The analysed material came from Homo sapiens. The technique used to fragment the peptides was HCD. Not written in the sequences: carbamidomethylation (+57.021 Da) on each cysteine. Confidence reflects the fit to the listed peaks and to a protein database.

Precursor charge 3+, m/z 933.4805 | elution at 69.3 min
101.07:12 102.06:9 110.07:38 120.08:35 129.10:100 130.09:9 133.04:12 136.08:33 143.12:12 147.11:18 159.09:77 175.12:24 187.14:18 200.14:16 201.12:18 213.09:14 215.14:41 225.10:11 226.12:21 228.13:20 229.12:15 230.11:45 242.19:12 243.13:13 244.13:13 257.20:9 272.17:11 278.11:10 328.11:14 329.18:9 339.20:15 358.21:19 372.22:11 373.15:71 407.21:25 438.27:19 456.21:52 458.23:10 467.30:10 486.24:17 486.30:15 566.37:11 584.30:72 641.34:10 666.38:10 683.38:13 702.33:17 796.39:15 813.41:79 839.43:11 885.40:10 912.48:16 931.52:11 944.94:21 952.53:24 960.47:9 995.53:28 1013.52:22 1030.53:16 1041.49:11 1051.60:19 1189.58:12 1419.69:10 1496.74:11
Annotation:
mz,ion
230.11,y2 +PN
358.21,y3 +K
486.30,y4 +K
813.41,y7 +PDD
407.21,y7^2+
912.48,y8 +V
1189.58,y10 +NY
373.15,b3 +GEW
486.24,b4 +I
839.43,b8
952.53,b9 +I
1051.60,b10 +V
1496.74,b14
213.09,y2-17
584.30,y5-17
796.39,y7-17
200.14,internal-IN-28
201.12,internal-ID-28
226.12,internal-PGA
228.13,internal-IN
229.12,internal-ID
242.19,internal-IK
244.13,internal-DK
257.20,internal-KK
278.11,internal-NY
328.11,internal-PDD
339.20,internal-PGAI
372.22,internal-DKK
438.27,internal-PGAIV
456.21,internal-PDDK
102.06,Imm-E
133.04,Imm-C(cam)
136.08,Imm-Y
159.09,Imm-W
Match: GEWIKPGAIVIDCGINYVPDDKKPN (very high, 99%)
Mods: only the fixed ones; Theoretical neutral mass: 2797.4109 Da; Intensity explained: 60%; Neutral mass: 2797.420 Da; Stretches of unproven order: G1-W3, K5-A8, I11-G14, N16-Y17, P19-D21, P24-N25